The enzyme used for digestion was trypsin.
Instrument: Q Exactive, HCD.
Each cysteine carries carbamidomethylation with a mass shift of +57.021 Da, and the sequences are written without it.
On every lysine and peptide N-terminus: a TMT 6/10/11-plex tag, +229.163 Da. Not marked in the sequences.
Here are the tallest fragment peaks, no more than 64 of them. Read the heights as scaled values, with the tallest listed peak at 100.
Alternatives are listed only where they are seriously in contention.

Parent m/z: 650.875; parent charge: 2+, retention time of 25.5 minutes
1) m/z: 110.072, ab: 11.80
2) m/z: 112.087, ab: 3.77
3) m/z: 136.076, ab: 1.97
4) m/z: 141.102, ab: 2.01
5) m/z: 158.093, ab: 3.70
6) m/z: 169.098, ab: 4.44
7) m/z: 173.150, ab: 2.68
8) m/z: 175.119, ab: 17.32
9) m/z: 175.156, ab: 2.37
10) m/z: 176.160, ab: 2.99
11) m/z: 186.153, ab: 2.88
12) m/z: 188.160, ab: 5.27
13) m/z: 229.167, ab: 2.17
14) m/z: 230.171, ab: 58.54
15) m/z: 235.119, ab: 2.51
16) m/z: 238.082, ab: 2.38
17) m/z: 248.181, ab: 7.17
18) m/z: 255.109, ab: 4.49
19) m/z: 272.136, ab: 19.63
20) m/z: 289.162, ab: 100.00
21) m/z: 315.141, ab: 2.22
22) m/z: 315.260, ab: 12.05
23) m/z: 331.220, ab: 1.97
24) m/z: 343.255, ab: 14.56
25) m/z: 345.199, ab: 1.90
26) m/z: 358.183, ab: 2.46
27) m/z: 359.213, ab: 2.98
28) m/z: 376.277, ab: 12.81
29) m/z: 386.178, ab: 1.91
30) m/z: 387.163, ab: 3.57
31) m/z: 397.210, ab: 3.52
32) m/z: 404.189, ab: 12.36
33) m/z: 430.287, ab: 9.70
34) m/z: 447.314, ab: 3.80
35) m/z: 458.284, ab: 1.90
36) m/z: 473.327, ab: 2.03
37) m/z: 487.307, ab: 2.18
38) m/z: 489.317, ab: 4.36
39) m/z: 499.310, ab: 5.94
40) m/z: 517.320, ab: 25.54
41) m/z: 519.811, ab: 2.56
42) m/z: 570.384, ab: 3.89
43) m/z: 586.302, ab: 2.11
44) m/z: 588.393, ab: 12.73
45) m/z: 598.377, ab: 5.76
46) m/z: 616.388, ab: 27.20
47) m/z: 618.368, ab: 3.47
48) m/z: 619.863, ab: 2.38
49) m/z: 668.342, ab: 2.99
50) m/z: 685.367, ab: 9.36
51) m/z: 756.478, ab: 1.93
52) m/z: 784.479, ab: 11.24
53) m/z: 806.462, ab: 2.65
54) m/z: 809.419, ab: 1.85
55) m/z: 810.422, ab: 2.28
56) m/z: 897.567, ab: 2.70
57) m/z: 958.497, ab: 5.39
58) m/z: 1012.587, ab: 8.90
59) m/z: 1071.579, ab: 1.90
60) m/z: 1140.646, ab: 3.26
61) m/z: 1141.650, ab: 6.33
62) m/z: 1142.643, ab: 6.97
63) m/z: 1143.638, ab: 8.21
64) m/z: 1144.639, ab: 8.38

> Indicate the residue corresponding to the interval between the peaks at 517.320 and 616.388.
Observed difference: 99.068. Matching residue: valine (V). Residue mass: 99.068.

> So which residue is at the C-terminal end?
Arginine (R)

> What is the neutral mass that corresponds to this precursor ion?
Applying (m/z − 1.00728) × 2 yields 1299.735 Da.

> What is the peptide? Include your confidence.
1) ISSVPAIN(deam)NR, secure

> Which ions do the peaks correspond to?
112.09 is R-NH3 immonium, 141.10 is int. PA-CO, 158.09 is y1-NH3, 169.10 is int. PA, 175.12 is y1, 230.17 is intact tag, 272.14 is y2-NH3, 289.16 is y2, 315.26 is a1, 343.26 is b1, 386.18 is y3-H2O, 387.16 is y3-NH3, 397.21 is int. PAIN(deam), 404.19 is y3, 430.29 is b2, 499.31 is b3-H2O, 517.32 is b3, 588.39 is a4, 598.38 is b4-H2O, 616.39 is b4, 668.34 is y6-NH3, 685.37 is y6, 756.48 is a6, 784.48 is b6, 897.57 is b7, 958.50 is y9, 1012.59 is b8

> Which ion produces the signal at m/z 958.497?
m/z 958.497 is y9: the last 9 residues (SSVPAINNR), charge 1+.

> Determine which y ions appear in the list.
y1, y2, y3, y6 and y9.